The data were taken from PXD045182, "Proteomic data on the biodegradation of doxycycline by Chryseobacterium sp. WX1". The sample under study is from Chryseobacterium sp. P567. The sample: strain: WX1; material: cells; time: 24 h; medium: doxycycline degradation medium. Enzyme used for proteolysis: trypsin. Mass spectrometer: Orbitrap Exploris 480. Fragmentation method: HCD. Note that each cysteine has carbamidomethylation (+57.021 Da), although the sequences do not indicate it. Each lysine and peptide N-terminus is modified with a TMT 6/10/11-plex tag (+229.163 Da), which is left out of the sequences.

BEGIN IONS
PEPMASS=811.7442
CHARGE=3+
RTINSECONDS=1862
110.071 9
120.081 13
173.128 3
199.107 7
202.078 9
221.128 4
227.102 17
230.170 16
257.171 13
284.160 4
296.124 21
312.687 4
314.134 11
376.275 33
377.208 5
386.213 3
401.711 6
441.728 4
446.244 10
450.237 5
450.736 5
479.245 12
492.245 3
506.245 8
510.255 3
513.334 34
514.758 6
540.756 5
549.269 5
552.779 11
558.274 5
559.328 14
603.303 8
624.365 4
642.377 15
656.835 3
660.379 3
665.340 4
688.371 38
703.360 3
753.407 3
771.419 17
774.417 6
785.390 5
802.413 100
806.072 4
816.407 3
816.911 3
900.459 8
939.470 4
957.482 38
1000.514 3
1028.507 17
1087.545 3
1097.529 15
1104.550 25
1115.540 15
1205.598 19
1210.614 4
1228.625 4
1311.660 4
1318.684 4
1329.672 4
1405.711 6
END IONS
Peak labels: 376.28 y1; 513.33 y2; 257.17 y2 2+; 642.38 y3; 771.42 y4; 386.21 y4 2+; 900.46 y5; 450.74 y5 2+; 957.48 y6; 479.25 y6 2+; 1104.55 y7; 552.78 y7 2+; 1205.60 y8; 603.30 y8 2+; 1318.68 y9; 1405.71 y10; 703.36 y10 2+; 816.41 y12 2+; 446.24 b2; 559.33 b3; 688.37 b4; 802.41 b5; 1028.51 b7; 1115.54 b8; 1228.63 b9; 1329.67 b10; 624.37 y3-H2O; 312.69 y3-H2O 2+; 753.41 y4-H2O; 377.21 y4-H2O 2+; 441.73 y5-H2O 2+; 939.47 y6-H2O; 785.39 b5-NH3; 1097.53 b8-H2O; 1210.61 b9-H2O; 1311.66 b10-H2O; 660.38 a4; 774.42 a5; 1000.51 a7; 1087.55 a8; 806.07 p-NH3 3+; 199.11 PE-CO internal; 227.10 PE internal; 296.12 PES-H2O internal; 314.13 PES internal; 110.07 immonium H; 120.08 immonium F; 230.17 cleaved tag; 816.91 y12 2+ iso1
Top candidate: SELENPESLTFGEEEHK [0.99]
PTMs: only the fixed ones; Mass error: -0.2 ppm; Matched intensity: 90%; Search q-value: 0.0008; Residues whose order the peaks leave open: S1-E2, P6-E7